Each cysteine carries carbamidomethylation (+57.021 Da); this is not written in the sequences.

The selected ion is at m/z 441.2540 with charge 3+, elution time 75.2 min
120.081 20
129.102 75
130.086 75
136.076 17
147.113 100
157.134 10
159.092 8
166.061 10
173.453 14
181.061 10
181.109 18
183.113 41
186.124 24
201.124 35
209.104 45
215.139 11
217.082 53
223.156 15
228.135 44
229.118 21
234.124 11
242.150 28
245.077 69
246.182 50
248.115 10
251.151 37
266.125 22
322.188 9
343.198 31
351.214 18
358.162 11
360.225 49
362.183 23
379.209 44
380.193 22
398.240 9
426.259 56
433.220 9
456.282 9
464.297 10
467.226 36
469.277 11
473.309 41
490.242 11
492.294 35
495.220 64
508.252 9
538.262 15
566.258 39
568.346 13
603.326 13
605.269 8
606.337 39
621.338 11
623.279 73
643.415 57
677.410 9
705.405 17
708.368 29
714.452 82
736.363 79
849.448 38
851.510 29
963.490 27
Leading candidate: LDELHAGILNVK
P(correct): 99%
Modifications: none | Elemental formula: C59H100N16O18 | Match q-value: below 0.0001 | From protein: DegT/DnrJ/EryC1/StrS aminotransferase family protein (degT, D5RFH1) | Position in protein: 268-279 | Taxon: Fusobacterium nucleatum
Peaks accounted for: y1 +K at 147.11, y2 +V at 246.18, y3 +N at 360.23, y4 +L at 473.31, y6 +GI at 643.42, y7 +A at 714.45, y8 +H at 851.51, y8²⁺ at 426.26, b2 +LD at 229.12, b3 +E at 358.16, b7 at 736.36, b8 +I at 849.45, y1-H2O at 129.10, y1-NH3 at 130.09, y3-NH3 at 343.20, y4-NH3 at 456.28, a2 at 201.12, a7 at 708.37, internal-AGI at 242.15, internal-HAG at 266.13, internal-LHA at 322.19, internal-ELH-H2O at 362.18, internal-LHAG at 379.21, internal-ELH at 380.19, internal-GILN at 398.24, internal-DELH at 495.22

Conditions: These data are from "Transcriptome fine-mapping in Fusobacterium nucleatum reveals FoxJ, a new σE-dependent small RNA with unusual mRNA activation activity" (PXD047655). The biological material was derived from Fusobacterium nucleatum subsp. nucleatum ATCC 23726. Digestion was done with trypsin. MS2 spectra: HCD, acquired on Orbitrap Fusion.